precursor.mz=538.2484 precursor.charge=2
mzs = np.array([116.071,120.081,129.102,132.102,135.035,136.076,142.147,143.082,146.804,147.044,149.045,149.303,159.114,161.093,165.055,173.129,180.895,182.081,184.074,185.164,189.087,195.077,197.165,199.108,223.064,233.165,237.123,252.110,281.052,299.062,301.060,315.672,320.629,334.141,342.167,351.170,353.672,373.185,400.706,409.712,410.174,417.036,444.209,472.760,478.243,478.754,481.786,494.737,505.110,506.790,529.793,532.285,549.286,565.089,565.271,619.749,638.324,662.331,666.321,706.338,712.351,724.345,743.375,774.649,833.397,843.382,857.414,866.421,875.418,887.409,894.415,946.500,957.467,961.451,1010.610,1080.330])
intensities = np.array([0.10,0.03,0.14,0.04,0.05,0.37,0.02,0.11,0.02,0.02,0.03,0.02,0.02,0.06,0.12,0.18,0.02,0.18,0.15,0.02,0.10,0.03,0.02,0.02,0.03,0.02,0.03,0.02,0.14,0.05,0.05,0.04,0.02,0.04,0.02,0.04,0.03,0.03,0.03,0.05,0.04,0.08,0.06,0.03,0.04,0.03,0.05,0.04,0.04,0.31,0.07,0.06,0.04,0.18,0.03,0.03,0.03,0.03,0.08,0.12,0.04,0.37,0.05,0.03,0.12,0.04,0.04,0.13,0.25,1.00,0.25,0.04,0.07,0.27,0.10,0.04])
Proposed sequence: STYGRTPMY
Reliability: 99%
Other candidates: none close
PTMs: none | Cleavages seen: 5 of 8 | Protein: Transcription elongation factor SPT5 (SUPT5H, O00267) | Taxon: Homo sapiens | Precursor neutral mass: 1074.482 Da | Residues the ladder does not order: S1-T2, G4-R5, P7-M8
Annotated peaks: y1 182.081; y3 410.174; y6 724.345; y7 887.409; y7^2 444.209; b2 189.087; b5 565.271; b6 666.321; b8 894.415; y6-18 706.338; y6-18^2 353.672; b3-18 334.141; b7-18^2 373.185; a2 161.093; a6 638.324; a8 866.421; int(TP) 199.108; int(TYGR) 478.243; imm(Y) 136.076

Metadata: The biological material was derived from Homo sapiens. Sample details: material: primary tumor tissue (colon); clinical group: colorectal adenocarcinoma; extract: HLA class I peptides (W6/32 immunoprecipitation). No enzymatic digestion preceded the measurement of these peptides. What were the spectra measured on? Orbitrap Ascend.